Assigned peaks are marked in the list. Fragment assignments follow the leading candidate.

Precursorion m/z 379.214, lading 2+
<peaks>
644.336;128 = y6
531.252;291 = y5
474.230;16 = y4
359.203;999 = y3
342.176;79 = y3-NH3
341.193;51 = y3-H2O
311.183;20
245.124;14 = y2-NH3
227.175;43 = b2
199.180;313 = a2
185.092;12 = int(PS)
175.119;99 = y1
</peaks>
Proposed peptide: LLGDPSR
Probability correct: 0.99
Other candidates: -
Mods: none; Formula: C32H56N10O11; Neutral mass: 756.413 Da

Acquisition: Experimental condition: run type: standard. Which fragmentation method? HCD. Source: synthetic peptides.